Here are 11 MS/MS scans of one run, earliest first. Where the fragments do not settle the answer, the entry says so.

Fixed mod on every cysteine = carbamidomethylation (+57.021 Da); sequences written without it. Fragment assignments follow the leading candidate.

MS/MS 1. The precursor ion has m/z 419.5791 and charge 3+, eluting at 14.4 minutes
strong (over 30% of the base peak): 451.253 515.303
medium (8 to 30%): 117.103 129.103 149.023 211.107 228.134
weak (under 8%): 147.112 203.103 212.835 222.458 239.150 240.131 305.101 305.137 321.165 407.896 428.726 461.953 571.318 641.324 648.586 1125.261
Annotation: none
First choice: unidentified

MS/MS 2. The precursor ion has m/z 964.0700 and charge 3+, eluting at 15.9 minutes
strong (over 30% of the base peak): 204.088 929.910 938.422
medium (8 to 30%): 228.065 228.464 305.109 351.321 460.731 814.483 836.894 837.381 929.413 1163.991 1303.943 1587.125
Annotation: none
First choice: unknown

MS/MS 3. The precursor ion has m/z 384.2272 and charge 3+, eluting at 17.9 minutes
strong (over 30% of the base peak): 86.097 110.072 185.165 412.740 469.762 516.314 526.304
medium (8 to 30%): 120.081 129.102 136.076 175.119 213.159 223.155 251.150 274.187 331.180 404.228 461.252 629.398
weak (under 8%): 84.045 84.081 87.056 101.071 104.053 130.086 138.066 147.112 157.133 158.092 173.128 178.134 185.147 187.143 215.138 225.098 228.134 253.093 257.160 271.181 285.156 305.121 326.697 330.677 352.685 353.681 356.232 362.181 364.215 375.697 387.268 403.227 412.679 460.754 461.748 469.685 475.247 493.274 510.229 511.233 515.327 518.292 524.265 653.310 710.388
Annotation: 175.119 y1 +R, 271.181 y4^2+ +RPI, 364.215 y6^2+ +GE, 412.740 y7^2+ +P, 469.762 y8^2+ +N, 526.304 y9^2+ +L, 213.159 b2 +VL, 158.092 y1-NH3, 326.697 y5-H2O^2+, 710.388 y6-NH3, 404.228 y7-NH3^2+, 460.754 y8-H2O^2+, 461.252 y8-NH3^2+, 185.165 a2, 228.134 int. LN, 84.045 immonium E-H2O, 86.097 immonium L/I, 87.056 immonium N
First choice: VLNPGERPIR
Posterior probability: 0.90
Monoisotopic mass: 1149.6618 Da
Protein: Methenyltetrahydrofolate synthase domain-containing protein (PSYICH_LOCUS15540, A0A9P0GL22)
Residues: 262-271

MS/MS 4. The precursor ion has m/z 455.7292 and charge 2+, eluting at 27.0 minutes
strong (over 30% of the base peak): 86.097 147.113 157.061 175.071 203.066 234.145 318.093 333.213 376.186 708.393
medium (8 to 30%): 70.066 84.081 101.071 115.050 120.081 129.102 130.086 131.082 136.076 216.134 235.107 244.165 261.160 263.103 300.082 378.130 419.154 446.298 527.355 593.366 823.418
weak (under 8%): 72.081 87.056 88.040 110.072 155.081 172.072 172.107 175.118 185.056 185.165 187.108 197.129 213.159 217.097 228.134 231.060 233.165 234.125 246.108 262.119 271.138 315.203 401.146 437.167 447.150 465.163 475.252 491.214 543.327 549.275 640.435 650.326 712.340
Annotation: none
First choice: none found

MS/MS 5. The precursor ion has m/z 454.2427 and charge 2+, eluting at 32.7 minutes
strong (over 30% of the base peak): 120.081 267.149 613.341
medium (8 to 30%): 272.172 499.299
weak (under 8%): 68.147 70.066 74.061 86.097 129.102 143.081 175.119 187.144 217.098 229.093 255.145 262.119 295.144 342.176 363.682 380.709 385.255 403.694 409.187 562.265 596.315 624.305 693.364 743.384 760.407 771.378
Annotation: none
First choice: unknown

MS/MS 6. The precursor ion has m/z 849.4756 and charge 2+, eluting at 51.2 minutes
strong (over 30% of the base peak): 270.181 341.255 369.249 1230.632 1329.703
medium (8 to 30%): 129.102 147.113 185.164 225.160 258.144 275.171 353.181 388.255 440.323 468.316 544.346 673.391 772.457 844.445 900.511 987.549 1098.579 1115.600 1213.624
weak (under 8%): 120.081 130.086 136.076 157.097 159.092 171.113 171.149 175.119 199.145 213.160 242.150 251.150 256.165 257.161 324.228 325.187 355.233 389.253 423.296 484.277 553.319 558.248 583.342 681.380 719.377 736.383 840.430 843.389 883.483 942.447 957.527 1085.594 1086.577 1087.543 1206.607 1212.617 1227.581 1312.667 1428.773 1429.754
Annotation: none
First choice: no confident match

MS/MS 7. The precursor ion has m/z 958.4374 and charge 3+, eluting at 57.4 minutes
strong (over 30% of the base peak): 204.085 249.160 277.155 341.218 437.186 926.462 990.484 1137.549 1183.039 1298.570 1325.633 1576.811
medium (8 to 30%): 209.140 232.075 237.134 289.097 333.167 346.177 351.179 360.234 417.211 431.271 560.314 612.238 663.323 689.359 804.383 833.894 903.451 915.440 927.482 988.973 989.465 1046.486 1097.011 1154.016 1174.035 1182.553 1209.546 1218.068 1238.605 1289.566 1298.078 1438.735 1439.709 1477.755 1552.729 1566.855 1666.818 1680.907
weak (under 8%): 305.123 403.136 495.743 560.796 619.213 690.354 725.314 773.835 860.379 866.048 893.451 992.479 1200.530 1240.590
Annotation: none
First choice: none found

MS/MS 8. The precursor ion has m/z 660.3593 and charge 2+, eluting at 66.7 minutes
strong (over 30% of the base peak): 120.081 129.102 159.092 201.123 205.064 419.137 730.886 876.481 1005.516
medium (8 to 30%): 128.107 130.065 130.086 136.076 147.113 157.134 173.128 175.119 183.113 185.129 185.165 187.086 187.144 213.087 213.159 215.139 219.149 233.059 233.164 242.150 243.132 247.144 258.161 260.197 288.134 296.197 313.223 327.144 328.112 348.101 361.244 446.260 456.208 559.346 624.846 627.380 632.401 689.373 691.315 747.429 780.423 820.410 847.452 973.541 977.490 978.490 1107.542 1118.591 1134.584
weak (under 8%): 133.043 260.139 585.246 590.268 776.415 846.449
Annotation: none
First choice: unassigned

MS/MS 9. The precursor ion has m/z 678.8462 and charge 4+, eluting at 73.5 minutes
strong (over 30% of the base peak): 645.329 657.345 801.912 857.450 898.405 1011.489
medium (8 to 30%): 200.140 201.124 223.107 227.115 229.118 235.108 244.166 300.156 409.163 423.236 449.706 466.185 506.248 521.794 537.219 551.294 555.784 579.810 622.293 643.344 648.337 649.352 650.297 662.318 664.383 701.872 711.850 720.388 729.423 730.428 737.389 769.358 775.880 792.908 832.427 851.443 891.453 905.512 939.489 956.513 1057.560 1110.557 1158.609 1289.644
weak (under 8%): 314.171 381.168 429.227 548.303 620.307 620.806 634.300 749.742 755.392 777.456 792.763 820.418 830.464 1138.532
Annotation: none
First choice: no reliable match

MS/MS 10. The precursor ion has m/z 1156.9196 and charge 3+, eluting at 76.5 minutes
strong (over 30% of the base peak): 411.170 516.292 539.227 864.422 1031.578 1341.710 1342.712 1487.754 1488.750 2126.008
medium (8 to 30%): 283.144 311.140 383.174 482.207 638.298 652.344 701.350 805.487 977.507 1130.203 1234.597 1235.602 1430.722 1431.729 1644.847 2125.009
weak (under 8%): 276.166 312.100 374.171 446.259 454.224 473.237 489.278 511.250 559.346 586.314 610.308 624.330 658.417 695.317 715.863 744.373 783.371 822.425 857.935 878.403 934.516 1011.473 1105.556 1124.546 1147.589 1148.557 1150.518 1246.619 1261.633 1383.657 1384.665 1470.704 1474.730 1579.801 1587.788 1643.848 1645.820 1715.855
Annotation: none
First choice: unidentified

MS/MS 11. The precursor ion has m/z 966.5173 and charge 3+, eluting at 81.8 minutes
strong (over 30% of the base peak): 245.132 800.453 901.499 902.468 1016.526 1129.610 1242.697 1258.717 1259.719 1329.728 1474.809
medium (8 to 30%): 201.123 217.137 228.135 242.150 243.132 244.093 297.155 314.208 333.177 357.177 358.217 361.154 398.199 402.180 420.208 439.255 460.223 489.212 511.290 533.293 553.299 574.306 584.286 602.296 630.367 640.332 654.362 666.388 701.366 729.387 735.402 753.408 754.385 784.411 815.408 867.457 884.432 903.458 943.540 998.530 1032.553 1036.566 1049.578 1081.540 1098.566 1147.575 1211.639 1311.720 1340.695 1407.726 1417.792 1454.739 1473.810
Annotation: none
First choice: unknown

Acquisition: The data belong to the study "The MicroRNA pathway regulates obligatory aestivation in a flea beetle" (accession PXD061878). The sample was taken from Psylliodes chrysocephalus. The sample: material: whole body, adult females (pool of 4). Proteins were proteolysed with trypsin. The fragmentation method was HCD, and the measurements were made on Q Exactive.